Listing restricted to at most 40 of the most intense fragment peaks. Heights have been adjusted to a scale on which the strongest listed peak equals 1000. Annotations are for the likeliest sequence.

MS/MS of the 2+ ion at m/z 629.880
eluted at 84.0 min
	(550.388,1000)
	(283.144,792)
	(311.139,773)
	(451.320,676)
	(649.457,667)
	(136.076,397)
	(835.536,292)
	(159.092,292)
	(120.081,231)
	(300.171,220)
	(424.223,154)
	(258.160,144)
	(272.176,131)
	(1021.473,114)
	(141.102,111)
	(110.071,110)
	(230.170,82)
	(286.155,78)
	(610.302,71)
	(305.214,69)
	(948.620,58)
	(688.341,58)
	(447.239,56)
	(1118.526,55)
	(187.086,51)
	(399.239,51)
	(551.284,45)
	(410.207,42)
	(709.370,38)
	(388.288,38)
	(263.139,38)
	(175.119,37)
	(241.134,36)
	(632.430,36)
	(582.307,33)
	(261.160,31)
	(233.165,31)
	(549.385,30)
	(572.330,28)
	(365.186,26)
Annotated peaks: 550.39 [y2]; 283.14 [a2]; 311.14 [b2]; 451.32 [y1]; 649.46 [y3]; 136.08 [immonium Y]; 835.54 [y4]; 159.09 [immonium W]; 120.08 [immonium F]; 300.17 [internal LW]; 424.22 [b3]; 258.16 [internal WV-CO]; 272.18 [internal LW-CO]; 286.16 [internal WV]; 610.30 [b4]; 305.21 [tag ion]; 948.62 [y5]; 447.24 [internal FLW]; 399.24 [internal LWV]; 709.37 [b5]; 632.43 [y3-NH3]; 582.31 [a4]; 261.16 [internal FL]; 233.17 [internal FL-CO]
Best match: YFLWVVK[TMTpro]
Confidence: secure, 98%
Alternatives: n/a
Molecular formula: C59[13C]7H96N10[15N]2O12; Monoisotopic mass: 1257.7446 Da; Explained intensity: 88%; Cleavages seen: 5 of 6; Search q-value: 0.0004; Protein: Growth factor receptor-bound protein 2 (Grb2, P62994); Position in protein: 118-124; Precursor neutral mass: 1257.745 Da; Residues the ladder does not order: Y1-F2

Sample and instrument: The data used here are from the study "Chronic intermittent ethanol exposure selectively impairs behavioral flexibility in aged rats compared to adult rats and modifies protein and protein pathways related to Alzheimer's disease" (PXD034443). Organism(s): Rattus norvegicus. Sample details: material: hippocampus; time: young adult (8 weeks old at start); tmt mix: ethanol gavage and water gavage rats; fraction: 23. The protease used was trypsin. MS/MS acquired on Q Exactive HF.